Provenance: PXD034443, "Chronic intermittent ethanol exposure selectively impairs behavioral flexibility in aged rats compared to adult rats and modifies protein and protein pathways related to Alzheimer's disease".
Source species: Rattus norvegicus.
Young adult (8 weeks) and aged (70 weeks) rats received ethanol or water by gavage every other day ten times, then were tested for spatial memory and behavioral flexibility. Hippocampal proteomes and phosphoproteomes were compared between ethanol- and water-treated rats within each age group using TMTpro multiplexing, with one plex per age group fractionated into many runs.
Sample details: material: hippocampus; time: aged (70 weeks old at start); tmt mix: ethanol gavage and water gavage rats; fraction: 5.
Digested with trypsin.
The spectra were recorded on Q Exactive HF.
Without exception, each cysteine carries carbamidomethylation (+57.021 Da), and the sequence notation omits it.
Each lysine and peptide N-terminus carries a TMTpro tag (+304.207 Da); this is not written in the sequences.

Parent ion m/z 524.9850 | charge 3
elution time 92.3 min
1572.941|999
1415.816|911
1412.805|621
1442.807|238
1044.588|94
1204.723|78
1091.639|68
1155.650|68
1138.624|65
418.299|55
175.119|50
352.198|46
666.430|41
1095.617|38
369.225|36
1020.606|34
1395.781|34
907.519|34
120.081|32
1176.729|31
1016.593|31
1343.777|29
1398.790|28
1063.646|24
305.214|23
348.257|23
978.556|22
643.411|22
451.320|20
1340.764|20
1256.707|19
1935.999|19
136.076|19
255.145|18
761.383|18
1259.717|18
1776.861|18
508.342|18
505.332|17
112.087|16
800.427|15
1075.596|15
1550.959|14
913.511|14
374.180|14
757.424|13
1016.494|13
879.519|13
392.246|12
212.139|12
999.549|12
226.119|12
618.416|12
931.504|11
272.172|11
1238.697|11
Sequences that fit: {"LPQLEALLPPR with a sodium ion in place of a proton (+21.982 Da); the site is not settled": "90%"}
Source protein: DnaJ (Hsp40) homolog, subfamily A, member 4 (Dnaja4, Q4QR73)
Residues: 498-508
Fragment annotation:
| m/z | ion |
|---|---|
| 175.12 | y1 |
| 272.17 | y2 |
| 369.23 | y3 |
| 666.43 | y6 |
| 1155.65 | y10 |
| 418.30 | b1 |
| 643.41 | b3 |
| 907.52 | b5 |
| 978.56 | b6 |
| 1091.64 | b7 |
| 1204.72 | b8 |
| 255.15 | y2-NH3 |
| 352.20 | y3-NH3 |
| 800.43 | y7-NH3 |
| 913.51 | y8-NH3 |
| 1138.62 | y10-NH3 |
| 879.52 | a5 |
| 1063.65 | a7 |
| 1176.73 | a8 |
| 1572.94 | prec |
| 112.09 | imm R-NH3 |
| 305.21 | whole tag |